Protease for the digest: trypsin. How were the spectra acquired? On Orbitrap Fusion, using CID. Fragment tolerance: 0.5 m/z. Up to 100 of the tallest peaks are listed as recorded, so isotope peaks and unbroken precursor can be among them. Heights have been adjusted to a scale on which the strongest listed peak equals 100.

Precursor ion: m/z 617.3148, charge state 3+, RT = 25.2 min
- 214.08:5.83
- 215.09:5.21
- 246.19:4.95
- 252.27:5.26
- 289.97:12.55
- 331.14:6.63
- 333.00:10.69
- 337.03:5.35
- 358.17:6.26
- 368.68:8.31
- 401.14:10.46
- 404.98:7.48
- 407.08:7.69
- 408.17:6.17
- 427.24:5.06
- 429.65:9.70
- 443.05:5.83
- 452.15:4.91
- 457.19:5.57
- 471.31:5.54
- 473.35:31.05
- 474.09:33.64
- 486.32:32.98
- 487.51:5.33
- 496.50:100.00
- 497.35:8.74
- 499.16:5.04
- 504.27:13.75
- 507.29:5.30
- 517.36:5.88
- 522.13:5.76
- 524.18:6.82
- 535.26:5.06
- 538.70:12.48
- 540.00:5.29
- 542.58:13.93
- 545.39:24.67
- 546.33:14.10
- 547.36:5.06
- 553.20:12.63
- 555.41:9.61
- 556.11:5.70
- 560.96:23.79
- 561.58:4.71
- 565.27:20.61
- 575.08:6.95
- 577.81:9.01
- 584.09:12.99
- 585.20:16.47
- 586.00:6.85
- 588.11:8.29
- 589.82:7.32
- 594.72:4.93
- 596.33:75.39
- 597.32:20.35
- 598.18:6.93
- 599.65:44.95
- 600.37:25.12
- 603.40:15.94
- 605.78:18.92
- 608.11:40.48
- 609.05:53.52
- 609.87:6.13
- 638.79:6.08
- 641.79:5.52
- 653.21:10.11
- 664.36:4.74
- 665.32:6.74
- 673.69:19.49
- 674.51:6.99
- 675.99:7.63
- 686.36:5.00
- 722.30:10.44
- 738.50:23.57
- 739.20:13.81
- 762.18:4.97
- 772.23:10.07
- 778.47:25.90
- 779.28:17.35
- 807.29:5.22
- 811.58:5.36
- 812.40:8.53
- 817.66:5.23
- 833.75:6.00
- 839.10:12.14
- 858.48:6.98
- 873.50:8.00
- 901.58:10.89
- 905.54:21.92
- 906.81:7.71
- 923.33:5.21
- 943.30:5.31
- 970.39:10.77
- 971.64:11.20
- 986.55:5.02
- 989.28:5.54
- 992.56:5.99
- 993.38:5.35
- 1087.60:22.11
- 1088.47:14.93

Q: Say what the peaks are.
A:
* 496.50 = b8^2
* 473.35 = y9^2
* 778.47 = y14^2
* 545.39 = y5
* 738.50 = b13^2
* 905.54 = b7
* 673.69 = y6
* 603.40 = y11^2
* 653.21 = y12^2 or b11^2
* 674.51 = y6 iso1
* 858.48 = y8
* 992.56 = b8

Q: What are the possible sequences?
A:
  FM(+15.99)NHVMESGKKAVAER	98%

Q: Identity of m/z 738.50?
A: The ion observed at m/z 738.50 is b13^2. It represents the first 13 residues (FMNHVMESGKKAV), charge 2+.